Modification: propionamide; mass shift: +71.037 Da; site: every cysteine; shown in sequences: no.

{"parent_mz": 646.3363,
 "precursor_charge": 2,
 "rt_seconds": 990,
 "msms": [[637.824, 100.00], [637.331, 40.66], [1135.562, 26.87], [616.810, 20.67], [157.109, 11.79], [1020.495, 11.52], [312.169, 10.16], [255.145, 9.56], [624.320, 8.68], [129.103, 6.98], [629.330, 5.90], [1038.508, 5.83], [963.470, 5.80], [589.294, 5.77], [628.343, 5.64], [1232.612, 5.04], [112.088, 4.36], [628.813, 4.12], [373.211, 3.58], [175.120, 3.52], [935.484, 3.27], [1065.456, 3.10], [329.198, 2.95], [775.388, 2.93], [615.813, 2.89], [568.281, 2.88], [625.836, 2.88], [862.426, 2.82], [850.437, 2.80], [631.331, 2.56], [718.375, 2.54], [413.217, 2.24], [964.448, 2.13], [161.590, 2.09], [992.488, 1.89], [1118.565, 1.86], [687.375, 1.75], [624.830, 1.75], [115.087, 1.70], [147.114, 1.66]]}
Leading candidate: RPGMYIGSTGPR
Certainty: almost certain, 99%
Modifications: none; Formula: C55H90N18O16S; Monoisotopic mass: 1290.6503 Da; Precursor error: +6.0 ppm; Intensity explained: 74%; Bonds covered: 10 of 11; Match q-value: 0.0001
Ions assigned: precursor-NH3²⁺ at 637.824 | precursor-H2O²⁺ at 637.331 | y11 at 1135.562 | y1-H2O at 157.109 | b10 at 1020.495 | y3-NH3 at 312.169 | y2-NH3 at 255.145 | y10 at 1038.508 | b9 at 963.470 | Imm-R-NH3 at 112.088 | y1 at 175.120 | a9 at 935.484 | y3 at 329.198 | b7 at 775.388 | y11²⁺ at 568.281 | b8 at 862.426 | y8 at 850.437 | b6 at 718.375 | y4-NH3 at 413.217 | y9-NH3 at 964.448 | y7 at 687.375

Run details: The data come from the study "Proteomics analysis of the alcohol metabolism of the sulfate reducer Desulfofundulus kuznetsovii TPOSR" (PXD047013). This sample is of Desulfofundulus sp. TPOSR origin. Conditions of this sample: strain: TPOSR (DSM 110707); genome: GCF_011393055.1; material: cells; treatment: lactate (20 mM) as electron donor; time: mid-exponential phase. Enzyme used for proteolysis: trypsin. The mass spectrometer used was Orbitrap Exploris 480, with HCD as the fragmentation method.